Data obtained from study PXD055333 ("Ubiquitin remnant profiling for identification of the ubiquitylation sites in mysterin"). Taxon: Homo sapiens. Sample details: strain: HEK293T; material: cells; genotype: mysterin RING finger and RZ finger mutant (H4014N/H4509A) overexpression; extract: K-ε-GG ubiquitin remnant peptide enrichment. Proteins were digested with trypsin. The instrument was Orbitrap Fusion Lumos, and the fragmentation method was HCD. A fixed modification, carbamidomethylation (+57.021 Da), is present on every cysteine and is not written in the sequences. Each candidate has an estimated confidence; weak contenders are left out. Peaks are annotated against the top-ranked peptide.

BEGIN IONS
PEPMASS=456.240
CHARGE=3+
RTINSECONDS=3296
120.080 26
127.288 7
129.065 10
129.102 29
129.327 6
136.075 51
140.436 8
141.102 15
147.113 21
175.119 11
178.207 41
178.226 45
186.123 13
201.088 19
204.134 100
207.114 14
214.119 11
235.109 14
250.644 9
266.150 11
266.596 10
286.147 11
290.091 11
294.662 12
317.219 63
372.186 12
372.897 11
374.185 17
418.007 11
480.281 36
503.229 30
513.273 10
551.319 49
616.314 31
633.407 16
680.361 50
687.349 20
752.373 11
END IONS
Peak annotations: 147.113 [y1 +K]; 204.134 [y2 +G]; 317.219 [y3 +L]; 480.281 [y4 +Y]; 551.319 [y5 +A]; 680.361 [y6 +E]; 374.185 [b2 +MK[GG]]; 503.229 [b3 +E]; 616.314 [b4 +I]; 687.349 [b5 +A]; 129.102 [y1-H2O]; 186.123 [y2-H2O]; 201.088 [int. AE]; 207.114 [int. AY-CO]; 235.109 [int. AY]; 372.186 [int. K[GG]E]; 136.075 [Y immonium]
Putative IDs:
1. MK[GG]EIAEAYLGK 99%
Molecular formula: C60H99N15O19S; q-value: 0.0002; Species: Homo sapiens; Neutral mass: 1365.698 Da; Residues the ladder does not order: M1-K2